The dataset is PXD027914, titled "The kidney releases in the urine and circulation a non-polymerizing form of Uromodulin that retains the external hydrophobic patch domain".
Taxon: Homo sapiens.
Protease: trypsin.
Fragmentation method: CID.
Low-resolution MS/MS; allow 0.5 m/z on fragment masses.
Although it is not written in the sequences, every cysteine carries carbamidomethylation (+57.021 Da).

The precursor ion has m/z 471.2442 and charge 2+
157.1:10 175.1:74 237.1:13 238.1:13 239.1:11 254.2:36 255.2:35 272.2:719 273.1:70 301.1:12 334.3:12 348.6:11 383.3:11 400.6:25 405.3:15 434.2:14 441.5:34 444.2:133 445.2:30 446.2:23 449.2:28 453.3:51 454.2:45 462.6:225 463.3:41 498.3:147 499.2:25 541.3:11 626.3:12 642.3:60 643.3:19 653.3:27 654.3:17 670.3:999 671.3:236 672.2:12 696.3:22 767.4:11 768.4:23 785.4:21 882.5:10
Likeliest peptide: RGTEPEPR
How sure: almost certain, 99%
Other possibilities: -
Modified residues: none
Formula: C38H64N14O14
Calculated monoisotopic mass: 940.4726 Da
Error: +1.3 ppm
Explained intensity: 83%
Backbone bonds with an ion: 5 of 7
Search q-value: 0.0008
Species: Homo sapiens
Peptide ends: one end was not made by the enzyme
Stretches of unproven order: G2-E4
Explained peaks:
175.1 y1
254.2 y2-H2O
272.2 y2
444.2 b4
445.2 b4 M+1
462.6 precursor-H2O++
498.3 y4
499.2 y4 M+1
541.3 b5
642.3 a6
653.3 b6-NH3
670.3 b6
671.3 b6 M+1
768.4 y7-NH3
785.4 y7